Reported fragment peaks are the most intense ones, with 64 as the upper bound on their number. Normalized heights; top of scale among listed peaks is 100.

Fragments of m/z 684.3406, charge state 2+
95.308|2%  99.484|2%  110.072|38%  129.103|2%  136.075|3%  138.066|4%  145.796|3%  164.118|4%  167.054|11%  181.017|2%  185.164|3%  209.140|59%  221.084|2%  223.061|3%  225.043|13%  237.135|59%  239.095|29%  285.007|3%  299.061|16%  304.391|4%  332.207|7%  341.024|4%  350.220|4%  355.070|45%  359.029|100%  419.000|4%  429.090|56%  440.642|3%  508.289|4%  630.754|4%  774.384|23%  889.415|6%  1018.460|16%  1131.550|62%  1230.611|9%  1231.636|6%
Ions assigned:
Imm-H: 110.072
Imm-Y: 136.075
a2: 209.140
b2: 237.135
b3-H2O: 332.207
b3: 350.220
y4: 508.289
y6: 774.384
y7: 889.415
y8: 1018.460
y9: 1131.550
y10: 1230.611
Peptide: HVIEDHERIGY 0.99
Formula: C60H90N18O19
Calculated monoisotopic mass: 1366.6630 Da
Explained intensity: 47%
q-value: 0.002
Residues the ladder does not order: H6-E7, R8-Y11

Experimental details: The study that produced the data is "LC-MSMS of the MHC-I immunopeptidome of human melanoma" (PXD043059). Sample: Homo sapiens. Sample details: extract: MHC class I immunoprecipitated peptides. Protease treatment was omitted before the peptides were measured. Run on orbitrap.